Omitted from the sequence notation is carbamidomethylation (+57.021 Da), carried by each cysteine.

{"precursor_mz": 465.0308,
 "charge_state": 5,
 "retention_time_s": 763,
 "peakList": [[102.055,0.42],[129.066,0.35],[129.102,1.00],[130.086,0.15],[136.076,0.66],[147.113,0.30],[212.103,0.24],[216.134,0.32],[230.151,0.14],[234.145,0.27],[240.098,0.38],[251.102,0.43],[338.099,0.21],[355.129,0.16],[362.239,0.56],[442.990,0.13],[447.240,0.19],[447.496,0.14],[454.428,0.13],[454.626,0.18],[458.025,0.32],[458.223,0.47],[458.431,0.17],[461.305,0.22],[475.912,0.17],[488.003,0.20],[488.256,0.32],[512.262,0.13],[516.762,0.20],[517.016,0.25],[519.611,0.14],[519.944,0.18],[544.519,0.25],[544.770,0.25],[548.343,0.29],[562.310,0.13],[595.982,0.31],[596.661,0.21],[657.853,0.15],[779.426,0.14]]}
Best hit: EQDYTKLEEKHNEESVSKK
Probability: 0.90
Competing matches: nothing close
Modified residues: none
Precursor mass error: -0.3 ppm
Backbone bonds with an ion: 7 of 18
From protein: Early endosome antigen 1 (EEA1, Q15075)
Residues: 315-333
Taxon: Homo sapiens
Precursor neutral mass: 2320.118 Da
Order not shown by the fragments: E1-Y4, L7-E14, S17-K18
Explained peaks:
102.055 → a1
129.102 → y1-H2O
130.086 → y1-NH3
136.076 → imm(Y)
147.113 → y1
240.098 → b2-H2O
355.129 → b3-H2O
362.239 → y3
461.305 → y4
519.611 → y13+++
519.944 → y13+++ isotope
548.343 → y5
562.310 → y14+++
595.982 → y15+++

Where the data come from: Sampled organism(s): Homo sapiens. Protease: trypsin. The spectra were recorded with HCD fragmentation.